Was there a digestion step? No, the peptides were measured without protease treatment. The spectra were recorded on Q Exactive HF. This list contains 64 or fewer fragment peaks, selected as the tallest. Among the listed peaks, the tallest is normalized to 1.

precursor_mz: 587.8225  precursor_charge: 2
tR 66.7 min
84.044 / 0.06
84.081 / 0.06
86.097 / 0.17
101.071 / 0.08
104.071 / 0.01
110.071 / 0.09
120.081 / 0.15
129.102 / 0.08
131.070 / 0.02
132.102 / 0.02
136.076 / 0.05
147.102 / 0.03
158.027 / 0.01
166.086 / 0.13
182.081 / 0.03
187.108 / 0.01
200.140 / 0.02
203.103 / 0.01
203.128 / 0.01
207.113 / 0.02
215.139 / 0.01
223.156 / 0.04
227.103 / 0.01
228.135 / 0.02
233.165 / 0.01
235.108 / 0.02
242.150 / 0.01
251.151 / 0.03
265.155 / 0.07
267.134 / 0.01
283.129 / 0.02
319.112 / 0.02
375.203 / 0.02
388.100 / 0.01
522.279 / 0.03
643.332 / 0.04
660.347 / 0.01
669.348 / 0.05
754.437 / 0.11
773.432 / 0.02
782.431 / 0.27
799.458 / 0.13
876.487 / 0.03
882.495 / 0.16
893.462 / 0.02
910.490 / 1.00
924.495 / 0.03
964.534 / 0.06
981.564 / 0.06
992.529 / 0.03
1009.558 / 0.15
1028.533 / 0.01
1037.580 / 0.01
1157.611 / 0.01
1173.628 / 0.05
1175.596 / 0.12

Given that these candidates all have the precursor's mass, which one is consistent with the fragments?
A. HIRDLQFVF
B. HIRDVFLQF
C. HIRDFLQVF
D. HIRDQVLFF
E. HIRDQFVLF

HIRDFLQVF (C). Matching b and y ions: 8 for A, 6 for B, 10 for C, 7 for D and 6 for E.

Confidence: 99%
Fragment assignments: 84.044: immonium Q-NH3 | 86.097: immonium L/I | 101.071: immonium Q | 110.071: immonium H | 120.081: immonium F | 166.086: y1 | 200.140: internal-QV-CO | 223.156: a2 | 228.135: internal-QV | 242.150: internal-LQ | 251.151: b2 | 265.155: y2 | 375.203: y3-H2O | 522.279: b4 | 669.348: b5 | 754.437: a6 | 782.431: b6 | 882.495: a7 | 893.462: b7-NH3 | 910.490: b7 | 924.495: y7 | 981.564: a8 | 992.529: b8-NH3 | 1009.558: b8 | 1037.580: y8